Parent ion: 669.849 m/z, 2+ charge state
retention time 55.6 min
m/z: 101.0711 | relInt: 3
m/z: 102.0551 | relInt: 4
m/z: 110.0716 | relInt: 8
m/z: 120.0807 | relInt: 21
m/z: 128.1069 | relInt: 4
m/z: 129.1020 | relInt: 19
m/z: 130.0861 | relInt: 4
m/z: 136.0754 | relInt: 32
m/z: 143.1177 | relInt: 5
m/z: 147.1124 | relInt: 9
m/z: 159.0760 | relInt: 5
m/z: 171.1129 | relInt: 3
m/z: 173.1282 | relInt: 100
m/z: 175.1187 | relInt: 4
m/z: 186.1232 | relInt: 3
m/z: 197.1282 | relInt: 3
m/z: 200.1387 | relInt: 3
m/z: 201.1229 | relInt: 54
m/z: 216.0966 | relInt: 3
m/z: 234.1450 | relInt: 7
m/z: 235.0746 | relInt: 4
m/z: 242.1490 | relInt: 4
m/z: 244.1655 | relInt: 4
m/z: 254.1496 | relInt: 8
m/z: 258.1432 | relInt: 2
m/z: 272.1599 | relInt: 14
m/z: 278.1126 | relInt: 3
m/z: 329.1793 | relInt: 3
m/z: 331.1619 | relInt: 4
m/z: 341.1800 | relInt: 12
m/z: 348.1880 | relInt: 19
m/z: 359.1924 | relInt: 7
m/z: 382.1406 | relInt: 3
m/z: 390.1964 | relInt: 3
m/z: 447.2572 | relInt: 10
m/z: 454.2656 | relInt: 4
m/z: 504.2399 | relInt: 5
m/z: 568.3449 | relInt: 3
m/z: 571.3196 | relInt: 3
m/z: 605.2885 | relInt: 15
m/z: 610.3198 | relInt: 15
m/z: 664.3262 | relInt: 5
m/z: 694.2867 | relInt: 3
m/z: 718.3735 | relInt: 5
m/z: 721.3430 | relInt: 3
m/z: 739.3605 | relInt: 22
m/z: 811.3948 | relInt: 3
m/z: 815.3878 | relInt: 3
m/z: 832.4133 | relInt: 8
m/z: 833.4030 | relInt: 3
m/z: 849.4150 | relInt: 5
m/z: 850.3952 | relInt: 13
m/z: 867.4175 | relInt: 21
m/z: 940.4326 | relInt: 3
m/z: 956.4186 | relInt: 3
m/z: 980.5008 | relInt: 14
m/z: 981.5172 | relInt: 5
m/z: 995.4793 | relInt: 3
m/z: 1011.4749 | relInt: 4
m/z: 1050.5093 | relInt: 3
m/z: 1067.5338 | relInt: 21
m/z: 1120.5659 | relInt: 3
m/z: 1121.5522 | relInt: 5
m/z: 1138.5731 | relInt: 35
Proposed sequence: SIASLQEYVNSK
Chance of being right: 0.99
PTMs: none; Chemical formula: C58H95N15O21; Calculated monoisotopic mass: 1337.6827 Da; Intensity explained: 77%
Peak annotations:
| m/z | ion |
|---|---|
| 101.0711 | imm Q |
| 102.0551 | imm E |
| 129.1020 | y1-H2O |
| 130.0861 | y1-NH3 |
| 136.0754 | imm Y |
| 147.1124 | y1 |
| 159.0760 | internal AS |
| 173.1282 | a2 |
| 201.1229 | b2 |
| 234.1450 | y2 |
| 242.1490 | internal LQ |
| 244.1655 | a3 |
| 254.1496 | b3-H2O |
| 272.1599 | b3 |
| 329.1793 | internal SLQ |
| 331.1619 | y3-NH3 |
| 341.1800 | b4-H2O |
| 348.1880 | y3 |
| 359.1924 | b4 |
| 447.2572 | y4 |
| 454.2656 | b5-H2O |
| 610.3198 | y5 |
| 721.3430 | y6-H2O |
| 739.3605 | y6 |
| 849.4150 | y7-H2O |
| 850.3952 | y7-NH3 |
| 867.4175 | y7 |
| 980.5008 | y8 |
| 1050.5093 | y9-NH3 |
| 1067.5338 | y9 |
| 1120.5659 | y10-H2O |
| 1121.5522 | y10-NH3 |
| 1138.5731 | y10 |
Another precursor seems to contribute: GKYSEVFEAYNITNNEK, charge 3, m/z 669.32; its peaks: b2 186.1232, y3 390.1964, y4 504.2399, y5 605.2885, b6 664.3262, y6 718.3735, b7 811.3948, y7 832.4133, b8 940.4326, y8 995.4793, b9 1011.4749

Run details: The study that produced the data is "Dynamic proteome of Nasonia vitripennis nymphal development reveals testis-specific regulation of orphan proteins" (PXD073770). Sample source (organism): Nasonia vitripennis. Protease for the digest: trypsin. Mass spectrometer used: Q Exactive HF.